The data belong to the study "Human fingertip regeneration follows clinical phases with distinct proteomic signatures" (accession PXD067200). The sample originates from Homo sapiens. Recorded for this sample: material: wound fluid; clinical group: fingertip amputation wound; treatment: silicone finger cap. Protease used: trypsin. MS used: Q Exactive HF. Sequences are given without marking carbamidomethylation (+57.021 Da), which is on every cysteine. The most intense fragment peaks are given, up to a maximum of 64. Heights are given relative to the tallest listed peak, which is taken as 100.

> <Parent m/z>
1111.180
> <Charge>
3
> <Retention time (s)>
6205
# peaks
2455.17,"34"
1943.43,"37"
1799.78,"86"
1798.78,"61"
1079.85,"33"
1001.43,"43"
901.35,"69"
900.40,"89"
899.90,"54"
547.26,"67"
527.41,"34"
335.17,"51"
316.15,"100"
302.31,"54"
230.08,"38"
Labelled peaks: 335.17 [y3]; 547.26 [y5]; 901.35 [y8]; 1798.78 [y16]; 899.90 [y16++]; 316.15 [b3]; 230.08 [internal-DN]; 900.40 [y16++ M+1]; 1799.78 [y16 M+1]
Candidates, best first:
- SLDFNTLVDNISVDPETGDLWVGCHPN(+0.98)GMK, probability 60%
- none of these, probability 40%